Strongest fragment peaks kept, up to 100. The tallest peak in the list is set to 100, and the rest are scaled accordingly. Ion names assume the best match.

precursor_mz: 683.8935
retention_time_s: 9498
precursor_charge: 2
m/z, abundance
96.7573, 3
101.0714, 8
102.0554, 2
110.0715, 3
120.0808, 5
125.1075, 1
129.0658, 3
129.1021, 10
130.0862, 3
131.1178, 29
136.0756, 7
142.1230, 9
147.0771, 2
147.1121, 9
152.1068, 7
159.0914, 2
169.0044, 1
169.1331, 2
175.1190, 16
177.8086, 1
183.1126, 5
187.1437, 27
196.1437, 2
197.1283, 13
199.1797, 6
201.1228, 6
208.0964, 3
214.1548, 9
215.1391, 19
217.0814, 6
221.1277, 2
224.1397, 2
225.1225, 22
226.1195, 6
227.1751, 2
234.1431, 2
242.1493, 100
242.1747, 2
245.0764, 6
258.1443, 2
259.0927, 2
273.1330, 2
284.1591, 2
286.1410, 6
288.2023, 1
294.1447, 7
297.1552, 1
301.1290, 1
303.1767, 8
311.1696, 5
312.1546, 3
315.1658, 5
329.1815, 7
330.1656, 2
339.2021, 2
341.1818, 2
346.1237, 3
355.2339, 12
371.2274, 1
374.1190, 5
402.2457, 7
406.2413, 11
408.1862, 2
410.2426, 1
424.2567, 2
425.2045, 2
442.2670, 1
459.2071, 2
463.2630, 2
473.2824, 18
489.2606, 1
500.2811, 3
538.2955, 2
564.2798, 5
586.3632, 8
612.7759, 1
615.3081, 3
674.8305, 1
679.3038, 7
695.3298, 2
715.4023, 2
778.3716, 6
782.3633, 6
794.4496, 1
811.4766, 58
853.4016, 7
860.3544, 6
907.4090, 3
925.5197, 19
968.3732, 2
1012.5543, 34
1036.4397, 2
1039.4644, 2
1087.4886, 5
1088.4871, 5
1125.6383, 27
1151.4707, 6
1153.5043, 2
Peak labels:
| m/z | ion |
|---|---|
| 175.1190 | y1 |
| 303.1767 | y2 |
| 402.2457 | y3 |
| 473.2824 | y4 |
| 586.3632 | y5 |
| 811.4766 | y7 |
| 406.2413 | y7(2+) |
| 925.5197 | y8 |
| 463.2630 | y8(2+) |
| 1012.5543 | y9 |
| 1125.6383 | y10 |
| 242.1493 | b2 |
| 355.2339 | b3 |
| 442.2670 | b4 |
| 794.4496 | y7-17 |
| 224.1397 | b2-18 |
| 225.1225 | b2-17 |
| 424.2567 | b4-18 |
| 538.2955 | b5-18 |
| 214.1548 | a2 |
| 183.1126 | internal LS-18 |
| 201.1228 | internal LS |
| 226.1195 | internal PQ |
| 297.1552 | internal LSN-18 |
| 311.1696 | internal QLS-18 |
| 315.1658 | internal LSN |
| 329.1815 | internal QLS |
| 339.2021 | internal PQL |
| 410.2426 | internal PQLA |
| 101.0714 | Q immonium |
ID: LQLSNPQLAVQR
Confidence: 0.99
Also possible: none close
Monoisotopic mass: 1365.7728 Da; Matched intensity: 57%; Backbone bonds with an ion: 9 of 11; Precursor neutral mass: 1365.772 Da; Order not fixed by the main ion series: L1-Q2, P6-Q7

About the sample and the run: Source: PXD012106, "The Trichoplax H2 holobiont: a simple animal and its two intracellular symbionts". Species of origin: Trichoplax sp. H2. Conditions of this sample: material: whole animals. The peptides come from proteins digested with trypsin. The spectra come from Q Exactive, and fragmentation was by HCD.